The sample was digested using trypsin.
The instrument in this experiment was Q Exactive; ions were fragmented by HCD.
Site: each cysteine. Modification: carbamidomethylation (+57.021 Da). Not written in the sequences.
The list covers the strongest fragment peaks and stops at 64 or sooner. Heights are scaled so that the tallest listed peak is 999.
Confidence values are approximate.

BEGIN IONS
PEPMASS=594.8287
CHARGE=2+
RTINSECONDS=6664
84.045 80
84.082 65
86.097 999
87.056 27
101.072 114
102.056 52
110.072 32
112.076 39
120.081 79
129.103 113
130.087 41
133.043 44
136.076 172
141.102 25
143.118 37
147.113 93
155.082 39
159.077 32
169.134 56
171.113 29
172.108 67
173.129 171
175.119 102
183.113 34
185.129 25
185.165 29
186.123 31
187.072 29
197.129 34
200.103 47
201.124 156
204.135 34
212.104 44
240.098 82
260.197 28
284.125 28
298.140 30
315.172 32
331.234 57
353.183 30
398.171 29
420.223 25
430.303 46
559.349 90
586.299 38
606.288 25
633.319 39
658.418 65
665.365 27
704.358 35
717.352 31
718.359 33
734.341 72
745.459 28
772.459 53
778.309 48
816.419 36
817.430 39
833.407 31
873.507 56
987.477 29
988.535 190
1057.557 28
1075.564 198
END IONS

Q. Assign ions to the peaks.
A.
84.045,immonium E-H2O
84.082,immonium K-NH3
86.097,immonium L/I
87.056,immonium N
102.056,immonium E
129.103,y1-H2O
130.087,y1-NH3
143.118,int. VA-CO
147.113,y1
171.113,int. VA
173.129,a2
183.113,b2-H2O
185.129,int. AL
201.124,b2
260.197,y2
298.140,b3-H2O
331.234,y3
430.303,y4
559.349,y5
658.418,y6
772.459,y7
873.507,y8
988.535,y9
1057.557,y10-H2O
1075.564,y10

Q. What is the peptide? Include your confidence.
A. ISDTNVEVALK
Confidence: 99%

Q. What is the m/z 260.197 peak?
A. The peak at m/z 260.197 is assigned to y2, which represents the last 2 residues (LK), charge 1+.

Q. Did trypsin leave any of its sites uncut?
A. Zero.

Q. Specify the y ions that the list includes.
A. y1, y2, y3, y4, y5, y6, y7, y8, y9 and y10.

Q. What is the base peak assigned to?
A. Assignment for m/z 86.097: immonium L/I, i.e. the immonium ion of leucine or isoleucine.